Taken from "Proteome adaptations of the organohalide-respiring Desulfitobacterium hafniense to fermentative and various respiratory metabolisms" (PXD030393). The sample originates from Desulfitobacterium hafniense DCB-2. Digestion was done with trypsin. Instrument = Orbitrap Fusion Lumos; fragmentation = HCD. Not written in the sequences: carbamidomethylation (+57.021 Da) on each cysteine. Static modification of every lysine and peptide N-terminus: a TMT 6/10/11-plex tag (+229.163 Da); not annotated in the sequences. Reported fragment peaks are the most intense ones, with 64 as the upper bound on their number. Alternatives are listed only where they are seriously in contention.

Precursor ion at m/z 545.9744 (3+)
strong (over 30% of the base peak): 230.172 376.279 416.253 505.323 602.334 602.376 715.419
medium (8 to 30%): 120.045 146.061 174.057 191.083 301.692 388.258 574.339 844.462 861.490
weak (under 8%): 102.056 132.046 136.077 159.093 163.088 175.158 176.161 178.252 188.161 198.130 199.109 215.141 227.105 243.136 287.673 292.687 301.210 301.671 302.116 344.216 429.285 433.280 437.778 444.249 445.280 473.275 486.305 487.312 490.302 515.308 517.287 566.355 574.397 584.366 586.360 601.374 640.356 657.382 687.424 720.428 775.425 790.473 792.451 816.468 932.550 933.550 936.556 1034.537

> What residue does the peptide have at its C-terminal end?
The residue is lysine (K).

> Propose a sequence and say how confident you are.
WWLEW(kyn)PEK - 90%

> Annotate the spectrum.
{"376.28": "y1", "505.32": "y2", "602.38": "y3", "301.69": "y3++", "792.45": "y4", "416.25": "b1", "602.33": "b2", "715.42": "b3", "844.46": "b4", "1034.54": "b5", "487.31": "y2-H2O", "584.37": "y3-H2O", "292.69": "y3-H2O++", "775.43": "y4-NH3", "388.26": "a1", "574.34": "a2", "687.42": "a3", "816.47": "a4", "199.11": "PE-CO internal", "215.14": "LE-CO internal", "227.11": "PE internal", "243.14": "LE internal", "102.06": "imm(E)", "159.09": "imm(W)", "230.17": "intact tag"}

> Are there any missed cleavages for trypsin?
Missed cleavages: none.

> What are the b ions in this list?
b1, b2, b3, b4 and b5.

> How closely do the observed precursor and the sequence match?
Referenced to the computed m/z of 545.9694, the error is +9.2 ppm.